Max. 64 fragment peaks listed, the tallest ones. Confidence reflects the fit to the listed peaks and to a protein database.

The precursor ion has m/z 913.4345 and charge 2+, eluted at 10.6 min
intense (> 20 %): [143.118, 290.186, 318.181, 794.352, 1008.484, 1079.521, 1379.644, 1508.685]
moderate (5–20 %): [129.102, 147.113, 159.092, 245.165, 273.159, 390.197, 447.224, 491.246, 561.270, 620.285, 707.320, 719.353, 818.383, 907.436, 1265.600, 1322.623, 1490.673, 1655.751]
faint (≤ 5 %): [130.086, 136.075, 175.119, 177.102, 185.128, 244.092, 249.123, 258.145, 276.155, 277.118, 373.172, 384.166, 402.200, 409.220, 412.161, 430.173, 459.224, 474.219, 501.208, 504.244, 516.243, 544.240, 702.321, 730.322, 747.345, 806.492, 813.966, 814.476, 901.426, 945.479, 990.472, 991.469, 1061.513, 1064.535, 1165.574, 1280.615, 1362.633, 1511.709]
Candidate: (cam)-LFEGGWATLSSETNEK
Conf.: likely, 65%
Also possible: none
Observed mass: 1824.854 Da
Marked peaks:
y1-H2O+ 129.102
y1-NH3+ 130.086
a1+ 143.118
y1+ 147.113
imm(W) 159.092
internal-NE 244.092
internal-FE-CO 249.123
y2-H2O+ 258.145
y2+ 276.155
internal-FE 277.118
a2+ 290.186
b2+ 318.181
y3-NH3+ 373.172
y3+ 390.197
internal-EGGW 430.173
b3+ 447.224
y4-NH3+ 474.219
y4+ 491.246
b4+ 504.244
b5+ 561.270
y5+ 620.285
y6+ 707.320
a6+ 719.353
b6+ 747.345
y7+ 794.352
b7+ 818.383
b8-H2O+ 901.426
y8+ 907.436
y9-H2O+ 990.472
y9-H2O+ M+1 991.469
y9+ 1008.484
y10-H2O+ 1061.513
y10+ 1079.521
y11+ 1265.600
y12+ 1322.623
y13+ 1379.644
y14-H2O+ 1490.673
y14+ 1508.685
y15+ 1655.751

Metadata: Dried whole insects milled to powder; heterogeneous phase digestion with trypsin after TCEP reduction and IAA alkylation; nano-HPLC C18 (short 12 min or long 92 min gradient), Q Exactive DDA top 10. The digestion used trypsin. Spectra were acquired on Q Exactive HF.